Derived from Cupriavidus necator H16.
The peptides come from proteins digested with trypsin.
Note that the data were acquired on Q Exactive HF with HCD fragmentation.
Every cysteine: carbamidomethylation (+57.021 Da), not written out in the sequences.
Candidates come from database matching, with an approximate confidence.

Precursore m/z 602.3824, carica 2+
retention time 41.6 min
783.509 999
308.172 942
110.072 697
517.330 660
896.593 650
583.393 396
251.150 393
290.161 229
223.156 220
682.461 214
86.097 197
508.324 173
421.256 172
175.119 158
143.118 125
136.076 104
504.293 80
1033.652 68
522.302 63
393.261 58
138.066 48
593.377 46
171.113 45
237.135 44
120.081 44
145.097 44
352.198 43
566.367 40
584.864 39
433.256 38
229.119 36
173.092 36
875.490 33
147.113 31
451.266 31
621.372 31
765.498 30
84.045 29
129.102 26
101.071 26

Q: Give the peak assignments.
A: y1 +R 175.119, y5 583.393, y6 +V 682.461, y7 +T 783.509, y8 +L 896.593, y9 +H 1033.652, y9++ 517.330, b2 +AV 171.113, b3 +H 308.172, b4 +L 421.256, b5 +T 522.302, b6 +V 621.372, y5-NH3 566.367, y7-H2O 765.498, y9-H2O++ 508.324, b3-H2O 290.161, b5-H2O 504.293, a2 143.118, a4 393.261, p-H2O++ 593.377, int. HL-CO 223.156, int. VH 237.135, int. HL 251.150, int. HLT 352.198, int. VHLT 451.266, imm. L/I 86.097, imm. H 110.072

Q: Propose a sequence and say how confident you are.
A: AVHLTVPLVVR
Estimated probability: 99%
Lower-ranked matches: none close